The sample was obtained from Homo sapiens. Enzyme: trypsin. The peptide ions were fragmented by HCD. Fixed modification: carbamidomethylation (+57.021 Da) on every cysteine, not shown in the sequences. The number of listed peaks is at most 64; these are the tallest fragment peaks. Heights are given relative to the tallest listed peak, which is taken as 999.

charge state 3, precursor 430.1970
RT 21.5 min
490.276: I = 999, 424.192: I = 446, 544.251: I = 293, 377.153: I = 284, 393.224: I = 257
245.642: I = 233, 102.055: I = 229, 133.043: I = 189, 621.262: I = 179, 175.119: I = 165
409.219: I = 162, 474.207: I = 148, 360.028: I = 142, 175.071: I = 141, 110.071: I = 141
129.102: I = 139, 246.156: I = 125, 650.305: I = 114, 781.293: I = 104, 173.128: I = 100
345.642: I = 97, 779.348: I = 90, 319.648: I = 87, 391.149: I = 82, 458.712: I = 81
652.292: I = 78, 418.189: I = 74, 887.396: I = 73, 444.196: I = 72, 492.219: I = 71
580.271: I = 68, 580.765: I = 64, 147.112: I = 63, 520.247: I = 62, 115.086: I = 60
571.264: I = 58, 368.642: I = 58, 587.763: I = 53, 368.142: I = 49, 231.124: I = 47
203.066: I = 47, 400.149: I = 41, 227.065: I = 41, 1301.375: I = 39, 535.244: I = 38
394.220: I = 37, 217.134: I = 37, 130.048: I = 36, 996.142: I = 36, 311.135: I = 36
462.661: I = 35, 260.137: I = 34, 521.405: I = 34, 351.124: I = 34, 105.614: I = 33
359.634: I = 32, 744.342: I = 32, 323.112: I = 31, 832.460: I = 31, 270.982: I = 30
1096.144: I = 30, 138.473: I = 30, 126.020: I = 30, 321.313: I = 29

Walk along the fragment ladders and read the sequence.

Precursor record: m/z 430.1970 | charge 3+ | neutral mass 1287.569 Da.

y series, C-terminal end first, starting from the mass of water plus a proton (19.018):
y1 175.119: +156.101 = R
y2 246.156: +71.037 = A
y3 393.224: +147.068 = F
y4 490.276: +97.052 = P
y5 650.305: +160.029 = C(+57.02)
y6 779.348: +129.043 = E
Between the last y ion and the whole peptide (MH+): 509.23 = a gap (residues unknown)

Combined: [509.23]ECPFAR. These steps give only the mass of each gap.

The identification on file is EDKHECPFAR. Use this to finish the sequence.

509.23 = EDKH (calculated 509.223)
Calculated mass 1287.567 Da; observed 1287.569 Da.

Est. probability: 0.99
Matched peaks:
175.119	y1
246.156	y2
393.224	y3
490.276	y4
245.642	y4++
650.305	y5
779.348	y6
458.712	y7++
580.271	y9++
571.264	y9-H2O++
227.065	b2-H2O
492.219	b4-H2O
621.262	b5-H2O
311.135	b5-H2O++
781.293	b6-H2O
391.149	b6-H2O++
102.055	a1
424.192	prec-H2O+++
110.071	H immonium
133.043	C(cam) immonium